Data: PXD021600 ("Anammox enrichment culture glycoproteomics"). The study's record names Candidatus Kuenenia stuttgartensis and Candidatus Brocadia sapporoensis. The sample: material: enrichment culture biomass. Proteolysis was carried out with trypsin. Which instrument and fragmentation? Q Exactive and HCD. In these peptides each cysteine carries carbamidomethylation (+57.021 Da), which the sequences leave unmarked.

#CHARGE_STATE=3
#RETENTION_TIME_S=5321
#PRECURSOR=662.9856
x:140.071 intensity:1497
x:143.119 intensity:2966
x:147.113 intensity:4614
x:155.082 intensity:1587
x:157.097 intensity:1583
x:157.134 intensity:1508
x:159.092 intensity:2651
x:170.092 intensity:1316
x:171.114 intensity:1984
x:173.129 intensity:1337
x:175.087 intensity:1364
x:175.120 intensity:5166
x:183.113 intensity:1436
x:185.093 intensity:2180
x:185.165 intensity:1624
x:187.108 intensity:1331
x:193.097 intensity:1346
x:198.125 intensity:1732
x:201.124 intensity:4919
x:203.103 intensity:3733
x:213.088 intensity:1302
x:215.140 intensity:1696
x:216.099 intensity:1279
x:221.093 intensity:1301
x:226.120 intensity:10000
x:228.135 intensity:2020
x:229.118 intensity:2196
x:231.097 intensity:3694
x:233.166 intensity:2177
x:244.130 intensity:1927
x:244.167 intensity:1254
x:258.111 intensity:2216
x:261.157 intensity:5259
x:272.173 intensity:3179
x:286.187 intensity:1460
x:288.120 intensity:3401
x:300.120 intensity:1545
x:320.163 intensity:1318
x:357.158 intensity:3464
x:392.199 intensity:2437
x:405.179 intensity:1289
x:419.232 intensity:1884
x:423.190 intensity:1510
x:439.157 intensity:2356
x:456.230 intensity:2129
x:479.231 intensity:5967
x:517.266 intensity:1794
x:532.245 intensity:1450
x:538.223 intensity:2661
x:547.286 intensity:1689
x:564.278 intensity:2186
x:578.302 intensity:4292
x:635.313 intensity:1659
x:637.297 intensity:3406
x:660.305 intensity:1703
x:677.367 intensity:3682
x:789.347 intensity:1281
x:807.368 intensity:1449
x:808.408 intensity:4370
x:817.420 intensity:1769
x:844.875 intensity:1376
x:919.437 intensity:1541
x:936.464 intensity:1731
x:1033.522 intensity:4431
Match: TEGYVGAEFPQMVVSMNK
Conf.: near certain
Modifications: none | Bonds covered: 11 of 17 | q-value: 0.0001 | Observed mass: 1985.935 Da | Stretches of unproven order: T1-E2, Y4-F9
Interpreted peaks: 147.113 y1; 203.103 a2; 213.088 b2-18; 228.135 VGA internal; 231.097 b2; 244.130 y2-17; 258.111 GAE internal; 261.157 y2; 288.120 b3; 320.163 GYV internal; 357.158 PQM internal; 392.199 y3; 405.179 GAEF internal; 456.230 PQMV internal; 479.231 y4; 517.266 y9(2+); 532.245 b5-18; 578.302 y5; 660.305 b7-18; 677.367 y6; 789.347 b8-18; 808.408 y7; 919.437 y8-17; 936.464 y8; 1033.522 y9